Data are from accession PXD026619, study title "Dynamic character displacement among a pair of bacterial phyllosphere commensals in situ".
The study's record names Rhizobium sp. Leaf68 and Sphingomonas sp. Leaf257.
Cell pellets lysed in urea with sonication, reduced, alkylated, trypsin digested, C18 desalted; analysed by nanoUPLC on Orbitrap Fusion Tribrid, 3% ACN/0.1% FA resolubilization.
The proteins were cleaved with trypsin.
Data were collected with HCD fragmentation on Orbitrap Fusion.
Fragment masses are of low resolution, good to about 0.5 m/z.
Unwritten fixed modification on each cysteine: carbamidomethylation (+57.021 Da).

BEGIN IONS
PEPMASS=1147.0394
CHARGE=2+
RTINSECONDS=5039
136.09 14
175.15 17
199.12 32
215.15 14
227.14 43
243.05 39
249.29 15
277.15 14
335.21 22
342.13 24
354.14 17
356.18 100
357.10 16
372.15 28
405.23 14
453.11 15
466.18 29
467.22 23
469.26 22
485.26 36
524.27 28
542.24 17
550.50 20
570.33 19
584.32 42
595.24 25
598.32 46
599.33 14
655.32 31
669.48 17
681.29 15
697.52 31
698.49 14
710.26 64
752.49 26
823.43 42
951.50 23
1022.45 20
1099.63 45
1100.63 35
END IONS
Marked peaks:
175.15	y(1)
335.21	y(2)
466.18	y(3)
595.24	y(4)
710.26	y(5)
823.43	y(6)
951.50	y(7)
1022.45	y(8)
227.14	b(2)
356.18	b(3)
469.26	b(4)
598.32	b(5)
697.52	b(6)
199.12	a(2)
570.33	a(5)
669.48	a(6)
357.10	b(3) isotope
599.33	b(5) isotope
698.49	b(6) isotope
Proposed sequence: LIELEVADATTDAQIDEMCR
Reliability: 0.99
Share of listed intensity explained: 54% | Cleavages seen: 13 of 19 | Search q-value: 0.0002 | Protein: Phosphoribosylformylglycinamidine synthase subunit PurS (purS, A0A147IT07) | Measured neutral mass: 2292.064 Da | Residues whose order the peaks leave open: A7-D12